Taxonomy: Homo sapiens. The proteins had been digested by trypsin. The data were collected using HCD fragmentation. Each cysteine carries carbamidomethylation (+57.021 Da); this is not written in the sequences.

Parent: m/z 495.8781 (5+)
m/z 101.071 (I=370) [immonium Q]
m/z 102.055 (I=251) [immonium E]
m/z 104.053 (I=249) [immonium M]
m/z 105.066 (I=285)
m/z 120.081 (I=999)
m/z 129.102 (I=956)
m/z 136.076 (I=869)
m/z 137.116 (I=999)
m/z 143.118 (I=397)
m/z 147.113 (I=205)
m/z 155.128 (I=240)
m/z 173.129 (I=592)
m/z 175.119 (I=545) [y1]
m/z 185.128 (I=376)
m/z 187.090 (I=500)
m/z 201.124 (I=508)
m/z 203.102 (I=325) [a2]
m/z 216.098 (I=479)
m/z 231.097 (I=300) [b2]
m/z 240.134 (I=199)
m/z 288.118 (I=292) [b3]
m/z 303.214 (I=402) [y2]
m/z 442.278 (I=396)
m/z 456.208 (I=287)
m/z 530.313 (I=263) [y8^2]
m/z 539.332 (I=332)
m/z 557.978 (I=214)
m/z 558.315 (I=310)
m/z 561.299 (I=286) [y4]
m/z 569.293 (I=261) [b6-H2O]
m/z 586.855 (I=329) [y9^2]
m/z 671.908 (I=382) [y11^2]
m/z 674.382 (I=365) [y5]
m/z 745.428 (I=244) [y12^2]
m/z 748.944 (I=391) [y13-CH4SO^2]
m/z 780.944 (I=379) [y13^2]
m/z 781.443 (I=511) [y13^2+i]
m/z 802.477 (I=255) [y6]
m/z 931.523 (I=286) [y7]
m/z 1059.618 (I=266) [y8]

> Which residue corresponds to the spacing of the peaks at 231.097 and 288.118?
The spacing of 57.021 matches glycine (G), whose residue mass is 57.021.

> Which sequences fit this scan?
  TEGLSVLSQAM[Oxidation]AVIKEKIEEKR [firm, 99%]

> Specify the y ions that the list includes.
y1, y2, y4, y5, y6, y7, y8, y9, y11, y12 and y13.

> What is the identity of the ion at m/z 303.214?
It is y2 at m/z 303.214: the last 2 residues (KR), charge 1+.

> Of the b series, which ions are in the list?
b2 and b3.